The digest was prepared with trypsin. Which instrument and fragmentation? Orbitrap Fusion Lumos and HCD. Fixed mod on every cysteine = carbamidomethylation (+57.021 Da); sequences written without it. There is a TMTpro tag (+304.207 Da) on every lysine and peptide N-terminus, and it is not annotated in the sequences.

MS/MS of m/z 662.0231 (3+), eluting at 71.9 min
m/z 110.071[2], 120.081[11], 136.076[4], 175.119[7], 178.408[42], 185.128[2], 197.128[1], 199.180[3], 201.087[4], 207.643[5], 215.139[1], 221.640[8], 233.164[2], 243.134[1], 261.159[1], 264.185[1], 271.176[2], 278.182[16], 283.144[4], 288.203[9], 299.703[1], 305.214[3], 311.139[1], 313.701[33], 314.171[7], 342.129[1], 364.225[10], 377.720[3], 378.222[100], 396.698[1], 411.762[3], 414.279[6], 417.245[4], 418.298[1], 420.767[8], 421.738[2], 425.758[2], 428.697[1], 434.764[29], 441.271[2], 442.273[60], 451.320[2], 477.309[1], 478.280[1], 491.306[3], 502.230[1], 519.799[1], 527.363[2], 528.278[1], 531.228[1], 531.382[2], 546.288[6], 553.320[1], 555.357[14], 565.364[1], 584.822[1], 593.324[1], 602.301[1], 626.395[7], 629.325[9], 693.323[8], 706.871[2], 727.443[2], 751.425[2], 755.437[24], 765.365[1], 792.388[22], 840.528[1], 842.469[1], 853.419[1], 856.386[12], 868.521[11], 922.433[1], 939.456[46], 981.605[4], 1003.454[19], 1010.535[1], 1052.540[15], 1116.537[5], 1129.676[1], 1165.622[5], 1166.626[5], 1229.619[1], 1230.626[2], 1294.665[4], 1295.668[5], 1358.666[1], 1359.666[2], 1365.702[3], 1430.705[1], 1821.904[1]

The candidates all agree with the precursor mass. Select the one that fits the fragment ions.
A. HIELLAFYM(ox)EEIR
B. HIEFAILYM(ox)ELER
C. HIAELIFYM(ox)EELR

HIAELIFYM(ox)EELR, choice C. Matching b and y ions: 15 for A, 10 for B and 24 for C.

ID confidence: 0.99
Peak labels: H immonium 110.07 | F immonium 120.08 | Y immonium 136.08 | y(1)+ 175.12 | IA internal 185.13 | AE internal 201.09 | EL-CO internal 215.14 | b(1)++ 221.64 | IF-CO internal 233.16 | EL internal 243.13 | IF internal 261.16 | y(2)-NH3+ 271.18 | b(2)++ 278.18 | FY-CO internal 283.14 | y(2)+ 288.20 | cleaved tag 305.21 | FY internal 311.14 | b(3)++ 313.70 | IAE internal 314.17 | b(4)++ 378.22 | y(6)-CH4SO++ 396.70 | a(1)+ 414.28 | y(3)+ 417.25 | b(5)-H2O++ 425.76 | y(6)++ 428.70 | b(5)++ 434.76 | b(1)+ 442.27 | b(6)++ 491.31 | y(7)++ 502.23 | a(2)+ 527.36 | y(4)-H2O+ 528.28 | y(4)+ 546.29 | b(2)+ 555.36 | b(3)+ 626.40 | y(5)-CH4SO+ 629.33 | y(5)+ 693.32 | a(4)+ 727.44 | b(4)+ 755.44 | y(6)-CH4SO+ 792.39 | a(5)+ 840.53 | y(6)+ 856.39 | b(5)+ 868.52 | y(7)-CH4SO+ 939.46 | b(6)+ 981.61 | y(7)+ 1003.45 | y(8)-CH4SO+ 1052.54 | y(8)+ 1116.54 | y(9)-CH4SO+ 1165.62 | y(9)-CH4SO+ isotope 1166.63 | y(9)+ 1229.62 | y(10)-CH4SO+ 1294.67 | y(10)-CH4SO+ isotope 1295.67 | y(10)+ 1358.67 | y(10)+ isotope 1359.67 | y(11)-CH4SO+ 1365.70